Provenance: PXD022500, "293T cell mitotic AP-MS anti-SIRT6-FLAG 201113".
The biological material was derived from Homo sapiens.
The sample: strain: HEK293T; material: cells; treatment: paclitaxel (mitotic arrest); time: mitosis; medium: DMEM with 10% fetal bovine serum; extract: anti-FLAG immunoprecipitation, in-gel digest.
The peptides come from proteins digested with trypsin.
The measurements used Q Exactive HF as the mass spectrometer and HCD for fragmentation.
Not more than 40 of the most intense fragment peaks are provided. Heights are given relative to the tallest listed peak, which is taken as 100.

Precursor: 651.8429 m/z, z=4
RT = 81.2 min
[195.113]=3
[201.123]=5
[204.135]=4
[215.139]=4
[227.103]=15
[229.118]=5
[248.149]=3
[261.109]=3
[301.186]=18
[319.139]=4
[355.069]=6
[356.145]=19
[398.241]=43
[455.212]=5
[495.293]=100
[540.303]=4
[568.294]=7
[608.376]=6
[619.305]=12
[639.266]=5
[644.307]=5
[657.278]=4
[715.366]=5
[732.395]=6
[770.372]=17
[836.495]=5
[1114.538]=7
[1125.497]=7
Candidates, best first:
1. QEGLDGGLPEEVLFGNLDLLPPPGK, fairly high
Calculated monoisotopic mass: 2603.3483 Da | Explained intensity: 86% | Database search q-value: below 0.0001 | Order not fixed by the main ion series: Q1-G7, P9-E11, V12-L17, D18-L19, G24-K25
Assigned peaks: {"204.135": "y2", "301.186": "y3", "398.241": "y4", "495.293": "y5", "248.149": "y5++", "608.376": "y6", "836.495": "y8", "657.278": "b7", "770.372": "b8", "1125.497": "b11", "639.266": "b7-H2O", "195.113": "PP internal", "201.123": "LD-CO internal", "227.103": "PE internal", "229.118": "LD internal", "319.139": "FGN internal", "356.145": "PEE internal", "455.212": "PEEV internal", "568.294": "PEEVL internal", "715.366": "PEEVLF internal"}